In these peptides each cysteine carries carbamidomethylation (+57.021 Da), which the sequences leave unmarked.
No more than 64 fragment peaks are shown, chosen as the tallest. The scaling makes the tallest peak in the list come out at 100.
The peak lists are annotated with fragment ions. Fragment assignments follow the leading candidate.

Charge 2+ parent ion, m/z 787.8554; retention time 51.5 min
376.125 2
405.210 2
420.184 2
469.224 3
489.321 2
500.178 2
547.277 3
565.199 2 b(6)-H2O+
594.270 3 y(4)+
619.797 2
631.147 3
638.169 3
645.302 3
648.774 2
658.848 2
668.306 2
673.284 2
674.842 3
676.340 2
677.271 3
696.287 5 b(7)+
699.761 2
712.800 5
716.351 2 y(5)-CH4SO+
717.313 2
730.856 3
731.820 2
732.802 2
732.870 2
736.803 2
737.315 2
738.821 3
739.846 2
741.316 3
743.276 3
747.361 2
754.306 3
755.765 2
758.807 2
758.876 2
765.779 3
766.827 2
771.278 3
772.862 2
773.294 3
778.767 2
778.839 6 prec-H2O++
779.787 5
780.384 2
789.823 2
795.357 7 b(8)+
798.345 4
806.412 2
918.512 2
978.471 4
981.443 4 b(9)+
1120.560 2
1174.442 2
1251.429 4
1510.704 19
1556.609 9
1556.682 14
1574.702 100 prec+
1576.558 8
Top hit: HGTDDGIVWM[+15.9949]NWK (confidence 0.90)
Formula: C70H99N19O21S; Calculated monoisotopic mass: 1573.6984 Da; Bonds covered: 3 of 12; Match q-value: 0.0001; Precursor neutral mass: 1573.696 Da; Order taken from the database: H1-I7, M10-K13

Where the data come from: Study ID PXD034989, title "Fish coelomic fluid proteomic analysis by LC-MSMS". The proteins underwent trypsin digestion. Data were collected on timsTOF Pro.